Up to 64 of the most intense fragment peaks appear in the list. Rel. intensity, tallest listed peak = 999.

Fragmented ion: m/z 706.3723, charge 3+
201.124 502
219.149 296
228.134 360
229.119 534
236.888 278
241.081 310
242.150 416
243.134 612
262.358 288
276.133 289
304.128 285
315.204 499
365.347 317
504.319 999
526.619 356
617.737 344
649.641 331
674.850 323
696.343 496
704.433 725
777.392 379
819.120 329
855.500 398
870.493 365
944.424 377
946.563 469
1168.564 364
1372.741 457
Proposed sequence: TLEDDLQEVQEISLPLFK
Estimated probability: 0.60
Neutral mass: 2116.095 Da
Ions assigned:
- y4, 504.319
- y6, 704.433
- y8, 946.563
- b8, 944.424

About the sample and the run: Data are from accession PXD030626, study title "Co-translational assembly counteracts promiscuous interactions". The analysed material came from Saccharomyces cerevisiae. The sample: material: affinity pull-down eluate. The protein sample was treated with trypsin for digestion. Recorded on Orbitrap Fusion Lumos. Fragment m/z values are singly charged equivalents where a charge could be assigned, and as recorded otherwise.